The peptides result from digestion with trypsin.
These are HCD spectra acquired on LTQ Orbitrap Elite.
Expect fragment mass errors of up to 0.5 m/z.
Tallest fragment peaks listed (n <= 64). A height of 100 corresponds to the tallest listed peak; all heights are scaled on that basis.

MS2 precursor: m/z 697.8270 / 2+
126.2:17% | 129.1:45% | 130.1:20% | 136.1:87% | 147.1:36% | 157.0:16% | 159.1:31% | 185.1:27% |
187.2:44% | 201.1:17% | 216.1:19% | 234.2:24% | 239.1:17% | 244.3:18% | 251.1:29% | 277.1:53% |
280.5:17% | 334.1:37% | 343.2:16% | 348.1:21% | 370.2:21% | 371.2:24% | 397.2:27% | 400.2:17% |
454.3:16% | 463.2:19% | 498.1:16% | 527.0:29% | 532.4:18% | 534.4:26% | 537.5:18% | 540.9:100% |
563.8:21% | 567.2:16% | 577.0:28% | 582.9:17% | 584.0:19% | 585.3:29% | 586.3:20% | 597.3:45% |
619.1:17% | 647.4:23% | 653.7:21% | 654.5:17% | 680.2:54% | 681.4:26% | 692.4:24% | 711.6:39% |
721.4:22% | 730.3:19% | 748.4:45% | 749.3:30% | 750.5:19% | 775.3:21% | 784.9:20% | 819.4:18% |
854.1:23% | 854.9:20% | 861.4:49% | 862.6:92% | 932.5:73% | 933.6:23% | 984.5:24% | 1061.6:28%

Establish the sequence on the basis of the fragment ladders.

For precursor m/z 697.8270 and charge 2+: neutral mass 1393.639 Da.

Take water plus a proton (19.018) as the start and read the y series from the C-terminus:
y1 147.1: +128.1 = K/Q
y2 234.2: +87.1 = S
y3 397.2: +163.0 = Y
y5 585.3: +188.1 = maybe G + M, or S + T; order not shown
y6 748.4: +163.1 = Y
y7 861.4: +113.0 = L/I
y8 932.5: +71.1 = A
y9 1061.6: +129.1 = E
What remains between the final y ion and the whole peptide (MH+)? 333.0 = maybe F + W, or M(+15.99) + W; order not shown

Beginning at a proton (1.007), read the b ions from the N-terminus:
b(n) 187.2: +186.2 = maybe W, or A + D, or E + G, or S + V; order not shown
b(n) 334.1: +146.9 = F
b(n) 463.2: +129.1 = E
b(n) 534.4: +71.2 = A
b(n) 647.4: +113.0 = L/I

So far the sequence reads (186.2 Da)FEALY(188.1 Da)YS(K/Q), with masses in place of the unread parts. Leu and Ile weigh the same, so both are written L.

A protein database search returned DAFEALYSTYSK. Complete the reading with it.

- DA: calculated 186.064, observed 186.2
- ST: calculated 188.080, observed 188.1
Whole peptide: calculated 1393.640 Da, measured 1393.639.

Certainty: high, 99%
Labelled peaks: y1+ at 147.1; y2+ at 234.2; y3+ at 397.2; y5+ at 585.3; y6+ at 748.4; y7+ at 861.4; y8+ at 932.5; y9+ at 1061.6; b2+ at 187.2; b3+ at 334.1; b4+ at 463.2; b5+ at 534.4; b6+ at 647.4; y1-H2O+ at 129.1; y6-H2O+ at 730.3; a2+ at 159.1; imm Y at 136.1; y8+ isotope at 933.6